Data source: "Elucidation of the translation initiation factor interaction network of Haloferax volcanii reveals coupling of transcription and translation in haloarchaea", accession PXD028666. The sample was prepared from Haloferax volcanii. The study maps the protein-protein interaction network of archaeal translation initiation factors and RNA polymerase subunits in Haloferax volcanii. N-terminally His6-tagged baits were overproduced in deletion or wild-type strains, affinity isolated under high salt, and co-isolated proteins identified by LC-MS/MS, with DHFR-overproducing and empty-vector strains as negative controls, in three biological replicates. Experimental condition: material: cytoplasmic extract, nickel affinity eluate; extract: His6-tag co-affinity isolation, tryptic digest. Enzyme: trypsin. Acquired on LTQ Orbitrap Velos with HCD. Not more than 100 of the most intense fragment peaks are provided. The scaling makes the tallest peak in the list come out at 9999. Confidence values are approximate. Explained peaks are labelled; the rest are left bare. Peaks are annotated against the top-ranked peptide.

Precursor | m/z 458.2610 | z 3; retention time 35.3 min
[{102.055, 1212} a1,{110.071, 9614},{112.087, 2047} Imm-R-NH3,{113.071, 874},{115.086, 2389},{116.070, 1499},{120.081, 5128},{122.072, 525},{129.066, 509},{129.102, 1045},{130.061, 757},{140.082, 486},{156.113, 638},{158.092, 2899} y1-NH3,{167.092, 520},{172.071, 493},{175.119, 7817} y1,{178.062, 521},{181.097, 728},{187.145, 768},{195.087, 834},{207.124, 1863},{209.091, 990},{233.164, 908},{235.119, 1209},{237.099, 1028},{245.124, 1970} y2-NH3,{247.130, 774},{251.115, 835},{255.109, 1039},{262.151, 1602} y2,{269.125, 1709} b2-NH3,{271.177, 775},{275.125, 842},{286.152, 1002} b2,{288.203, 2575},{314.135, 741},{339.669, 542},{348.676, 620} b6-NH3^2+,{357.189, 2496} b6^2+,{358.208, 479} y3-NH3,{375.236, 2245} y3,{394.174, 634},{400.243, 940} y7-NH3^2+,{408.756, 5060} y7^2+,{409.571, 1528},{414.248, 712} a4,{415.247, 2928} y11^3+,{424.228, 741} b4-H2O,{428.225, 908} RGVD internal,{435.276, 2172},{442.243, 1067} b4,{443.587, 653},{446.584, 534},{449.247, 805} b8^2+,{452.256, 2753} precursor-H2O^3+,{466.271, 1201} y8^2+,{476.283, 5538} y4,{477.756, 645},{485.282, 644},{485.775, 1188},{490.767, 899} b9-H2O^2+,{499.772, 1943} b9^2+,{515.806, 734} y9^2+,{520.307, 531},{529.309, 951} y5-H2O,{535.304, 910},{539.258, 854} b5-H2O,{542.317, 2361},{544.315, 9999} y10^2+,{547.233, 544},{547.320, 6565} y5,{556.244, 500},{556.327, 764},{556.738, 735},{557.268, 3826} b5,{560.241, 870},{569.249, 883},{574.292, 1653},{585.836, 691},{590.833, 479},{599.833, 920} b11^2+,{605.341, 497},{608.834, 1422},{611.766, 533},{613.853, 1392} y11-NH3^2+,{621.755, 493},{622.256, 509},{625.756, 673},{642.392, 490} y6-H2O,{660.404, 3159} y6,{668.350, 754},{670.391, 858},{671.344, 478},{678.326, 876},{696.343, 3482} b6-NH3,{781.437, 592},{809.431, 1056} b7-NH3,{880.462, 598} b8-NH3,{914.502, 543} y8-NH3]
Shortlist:
  ERGVDRLATLSR (prob. 99%)
Mods: none
Elemental formula: C56H101N21O19
Mass error: +2.1 ppm
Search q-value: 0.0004
Measured neutral mass: 1371.761 Da